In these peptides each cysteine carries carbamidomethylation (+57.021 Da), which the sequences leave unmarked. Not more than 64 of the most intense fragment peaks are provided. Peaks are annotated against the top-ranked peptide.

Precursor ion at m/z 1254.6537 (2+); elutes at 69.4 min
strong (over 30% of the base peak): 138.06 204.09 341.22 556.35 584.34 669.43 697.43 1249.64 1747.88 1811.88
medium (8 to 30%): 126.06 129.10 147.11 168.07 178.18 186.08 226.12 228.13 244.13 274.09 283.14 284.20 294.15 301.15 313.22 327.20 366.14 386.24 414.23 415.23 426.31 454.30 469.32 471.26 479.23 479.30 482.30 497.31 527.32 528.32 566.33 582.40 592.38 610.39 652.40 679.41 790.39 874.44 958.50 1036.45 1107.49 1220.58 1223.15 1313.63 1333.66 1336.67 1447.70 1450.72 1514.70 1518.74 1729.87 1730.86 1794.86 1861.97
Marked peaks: 147.11 is y1+, 294.15 is y2+, 479.23 is y4+, 1313.63 is y12+, 1514.70 is y14+, 1811.88 is y17+, 244.13 is b2+, 301.15 is b3+, 414.23 is b4+, 471.26 is b5+, 584.34 is b6+, 697.43 is b7+, 129.10 is y1-H2O+, 415.23 is y4-CH4SO+, 528.32 is y5-CH4SO+, 874.44 is y8-NH3+, 958.50 is y9-CH4SO+, 1249.64 is y12-CH4SO+, 1336.67 is y13-CH4SO+, 1450.72 is y14-CH4SO+, 1747.88 is y17-CH4SO+, 1794.86 is y17-NH3+, 226.12 is b2-H2O+, 283.14 is b3-H2O+, 566.33 is b6-H2O+, 679.41 is b7-H2O+, 386.24 is a4+, 556.35 is a6+, 669.43 is a7+, 228.13 is internal GIG, 284.20 is internal IGL, 341.22 is internal ILN
Proposed peptides:
#1 DKGIGLIPTVNSPGHMDAILNAM(+15.99)K (confidence 0.90)
Molecular formula: C108H182N30O34S2
Intensity explained: 57%
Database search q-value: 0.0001
Measured neutral mass: 2507.293 Da
Order not fixed by the main ion series: D1-K2, P8-V10, N11-S12, P13-L20, N21-A22

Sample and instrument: The proteins underwent trypsin digestion. The fragmentation method was HCD, and the measurements were made on Orbitrap Fusion Lumos.